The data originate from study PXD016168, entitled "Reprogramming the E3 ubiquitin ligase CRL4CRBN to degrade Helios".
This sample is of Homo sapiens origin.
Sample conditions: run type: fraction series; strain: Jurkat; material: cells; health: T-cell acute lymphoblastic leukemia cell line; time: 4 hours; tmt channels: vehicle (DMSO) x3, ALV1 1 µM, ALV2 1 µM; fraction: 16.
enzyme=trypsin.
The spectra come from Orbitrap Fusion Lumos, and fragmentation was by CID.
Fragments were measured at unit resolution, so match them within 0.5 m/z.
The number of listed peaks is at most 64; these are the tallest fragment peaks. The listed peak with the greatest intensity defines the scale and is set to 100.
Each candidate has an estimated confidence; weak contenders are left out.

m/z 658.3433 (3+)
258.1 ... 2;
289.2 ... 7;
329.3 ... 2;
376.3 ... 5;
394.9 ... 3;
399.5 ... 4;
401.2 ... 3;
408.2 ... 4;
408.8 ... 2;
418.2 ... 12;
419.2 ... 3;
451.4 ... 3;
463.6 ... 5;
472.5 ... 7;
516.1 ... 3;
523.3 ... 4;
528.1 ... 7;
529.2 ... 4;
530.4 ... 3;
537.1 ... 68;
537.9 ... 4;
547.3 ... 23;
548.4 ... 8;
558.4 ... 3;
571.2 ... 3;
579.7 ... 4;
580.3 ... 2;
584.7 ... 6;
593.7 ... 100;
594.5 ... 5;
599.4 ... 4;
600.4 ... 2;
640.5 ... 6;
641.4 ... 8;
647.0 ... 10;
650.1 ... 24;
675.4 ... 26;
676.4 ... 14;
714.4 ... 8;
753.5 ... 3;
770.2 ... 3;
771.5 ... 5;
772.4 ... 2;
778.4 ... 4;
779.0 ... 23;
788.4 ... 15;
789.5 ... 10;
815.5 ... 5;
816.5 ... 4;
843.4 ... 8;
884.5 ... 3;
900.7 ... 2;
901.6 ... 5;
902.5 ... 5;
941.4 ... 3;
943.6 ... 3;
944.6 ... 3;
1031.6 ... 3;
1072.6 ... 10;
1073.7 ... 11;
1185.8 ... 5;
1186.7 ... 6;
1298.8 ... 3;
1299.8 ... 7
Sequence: (+229.16)-QLQDTQELLQEENR
ID confidence: 99%
Modifications: a TMT 6/10/11-plex tag on the N-terminus | Formula: C79[13C]4H138N23[15N]O31 | Monoisotopic mass: 1972.0064 Da | Precursor error: +0.8 ppm | Share of listed intensity explained: 64% | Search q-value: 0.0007 | Source protein: Myosin-9 (MYH9, P35579) | Position in protein: 1309-1322 | Taxon: Homo sapiens | Cleavage: one end was not made by the enzyme
Peak identities: 289.2 y2 | 418.2 y3 | 547.3 y4 | 675.4 y5 | 788.4 y6 | 901.6 y7 | 451.4 y7^2+ | 599.4 b3 | 714.4 b4 | 815.5 b5 | 943.6 b6 | 1072.6 b7 | 537.1 b7^2+ | 1185.8 b8 | 593.7 b8^2+ | 1298.8 b9 | 650.1 b9^2+ | 778.4 b11^2+ | 401.2 y3-NH3 | 884.5 y7-NH3 | 419.2 y3 M+1 | 548.4 y4 M+1 | 600.4 b3 M+1 | 676.4 y5 M+1